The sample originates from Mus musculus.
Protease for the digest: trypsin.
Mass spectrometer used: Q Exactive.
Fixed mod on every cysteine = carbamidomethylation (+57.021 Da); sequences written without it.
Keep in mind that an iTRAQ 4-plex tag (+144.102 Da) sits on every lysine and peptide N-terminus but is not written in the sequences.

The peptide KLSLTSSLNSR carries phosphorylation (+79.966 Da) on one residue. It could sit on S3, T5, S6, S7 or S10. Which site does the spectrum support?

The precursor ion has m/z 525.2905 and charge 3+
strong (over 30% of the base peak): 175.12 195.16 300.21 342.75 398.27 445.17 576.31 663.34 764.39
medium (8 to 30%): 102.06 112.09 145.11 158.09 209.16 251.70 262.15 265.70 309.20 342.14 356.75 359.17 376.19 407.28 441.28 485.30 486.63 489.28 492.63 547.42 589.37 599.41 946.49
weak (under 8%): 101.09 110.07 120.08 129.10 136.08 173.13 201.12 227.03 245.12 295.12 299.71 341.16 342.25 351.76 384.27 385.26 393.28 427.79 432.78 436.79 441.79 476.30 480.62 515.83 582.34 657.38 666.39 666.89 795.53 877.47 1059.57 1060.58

The position is S3, as in KLS[+79.9663]LTSSLNSR. S3 accounts for y7 at 764.39 and y8 at 877.47, which T5 cannot do. Looking at y6 at 663.34, y7 at 764.39 and y8 at 877.47, the match is with S3, not with S6. The signal assigned to y5 at 576.31, y6 at 663.34 and y7 at 764.39 is compatible with S3 and not with S7.

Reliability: near certain, 99%
Assignments:
* 112.09 = Imm-R-NH3
* 145.11 = tag ion
* 158.09 = y1-NH3
* 173.13 = internal SL-CO
* 175.12 = y1
* 201.12 = internal SL
* 209.16 = b1^2
* 245.12 = y2-NH3
* 262.15 = y2
* 265.70 = b2^2
* 300.21 = b3-H3PO4^2
* 356.75 = b4-H3PO4^2
* 359.17 = y3-NH3
* 376.19 = y3
* 407.28 = b5-H3PO4^2
* 489.28 = y4
* 492.63 = parent-H3PO4^3
* 576.31 = y5
* 599.41 = b3-H3PO4
* 663.34 = y6
* 764.39 = y7
* 877.47 = y8
* 946.49 = y9-H3PO4
* 1059.57 = y10-H3PO4
* 1060.58 = y10-H3PO4 M+1